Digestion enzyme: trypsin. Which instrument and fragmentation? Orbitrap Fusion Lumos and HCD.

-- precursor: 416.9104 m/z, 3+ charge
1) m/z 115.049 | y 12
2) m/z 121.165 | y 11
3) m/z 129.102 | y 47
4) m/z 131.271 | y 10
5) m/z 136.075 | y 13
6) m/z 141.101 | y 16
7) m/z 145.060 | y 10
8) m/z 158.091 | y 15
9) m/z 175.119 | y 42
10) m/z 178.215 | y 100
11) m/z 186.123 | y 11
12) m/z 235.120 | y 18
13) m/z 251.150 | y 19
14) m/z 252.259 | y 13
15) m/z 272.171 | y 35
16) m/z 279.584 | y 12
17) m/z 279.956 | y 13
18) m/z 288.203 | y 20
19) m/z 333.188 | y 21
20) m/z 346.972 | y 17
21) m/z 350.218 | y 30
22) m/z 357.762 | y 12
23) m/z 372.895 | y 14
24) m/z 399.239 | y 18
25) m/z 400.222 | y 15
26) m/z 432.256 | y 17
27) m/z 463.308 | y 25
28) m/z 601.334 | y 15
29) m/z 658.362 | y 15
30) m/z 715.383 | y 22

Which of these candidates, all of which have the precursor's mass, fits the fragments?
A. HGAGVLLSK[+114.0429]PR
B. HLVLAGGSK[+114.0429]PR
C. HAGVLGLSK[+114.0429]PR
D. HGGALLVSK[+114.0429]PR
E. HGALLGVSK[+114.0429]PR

Option B: HLVLAGGSK[+114.0429]PR. Ion matches (b and y): 3 for A, 6 for B, 3 for C, 3 for D and 3 for E.

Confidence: 99%
Peak identities: 175.119 = y1, 272.171 = y2, 658.362 = y5, 715.383 = y6, 251.150 = b2, 350.218 = b3, 158.091 = y1-NH3